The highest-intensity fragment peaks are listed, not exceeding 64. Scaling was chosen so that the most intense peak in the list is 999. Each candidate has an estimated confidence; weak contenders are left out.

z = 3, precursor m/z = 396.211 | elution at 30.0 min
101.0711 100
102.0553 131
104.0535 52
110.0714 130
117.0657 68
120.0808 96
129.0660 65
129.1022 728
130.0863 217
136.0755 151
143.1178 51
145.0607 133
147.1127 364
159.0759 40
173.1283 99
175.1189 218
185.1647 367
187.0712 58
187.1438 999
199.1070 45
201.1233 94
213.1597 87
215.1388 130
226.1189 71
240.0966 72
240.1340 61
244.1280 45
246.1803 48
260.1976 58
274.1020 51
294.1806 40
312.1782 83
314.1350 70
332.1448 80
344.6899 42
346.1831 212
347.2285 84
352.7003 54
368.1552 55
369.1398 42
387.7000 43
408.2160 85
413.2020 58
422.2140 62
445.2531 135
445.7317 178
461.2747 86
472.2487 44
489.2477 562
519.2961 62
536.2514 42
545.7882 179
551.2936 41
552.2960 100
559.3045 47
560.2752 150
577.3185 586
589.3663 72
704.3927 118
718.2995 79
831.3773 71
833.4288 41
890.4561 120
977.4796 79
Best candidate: QQELKDVGNR (90%)
PTMs: none
Formula: C48H83N17O18
Monoisotopic mass: 1185.6102 Da
Cleavages seen: 5 of 9
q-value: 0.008
Observed mass: 1185.611 Da
Order not fixed by the main ion series: Q1-L4, G8-N9
Fragment ions:
101.0711 100 a1
102.0553 131 Imm-E
104.0535 52 ?
110.0714 130 ?
117.0657 68 ?
120.0808 96 ?
129.0660 65 ?
129.1022 728 ?
130.0863 217 ?
136.0755 151 ?
143.1178 51 ?
145.0607 133 ?
147.1127 364 ?
159.0759 40 ?
173.1283 99 ?
175.1189 218 y1
185.1647 367 ?
187.0712 58 ?
187.1438 999 ?
199.1070 45 ?
201.1233 94 ?
213.1597 87 ?
215.1388 130 ?
226.1189 71 ?
240.0966 72 b2-NH3
240.1340 61 ?
244.1280 45 ?
246.1803 48 ?
260.1976 58 ?
274.1020 51 ?
294.1806 40 ?
312.1782 83 ?
314.1350 70 ?
332.1448 80 ?
344.6899 42 y6^2
346.1831 212 y3
347.2285 84 ?
352.7003 54 ?
368.1552 55 b3-H2O
369.1398 42 b3-NH3
387.7000 43 ?
408.2160 85 ?
413.2020 58 ?
422.2140 62 ?
445.2531 135 y4
445.7317 178 ?
461.2747 86 ?
472.2487 44 ?
489.2477 562 ?
519.2961 62 ?
536.2514 42 ?
545.7882 179 ?
551.2936 41 ?
552.2960 100 ?
559.3045 47 ?
560.2752 150 y5
577.3185 586 ?
589.3663 72 ?
704.3927 118 ?
718.2995 79 ?
831.3773 71 ?
833.4288 41 ?
890.4561 120 ?
977.4796 79 ?

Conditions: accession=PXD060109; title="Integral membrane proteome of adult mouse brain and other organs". Organism of origin: Mus musculus. Experimental condition: genotype: wild type; material: lung; extract: integral membrane fraction (carbonate-extracted); time: adult. Digest: trypsin.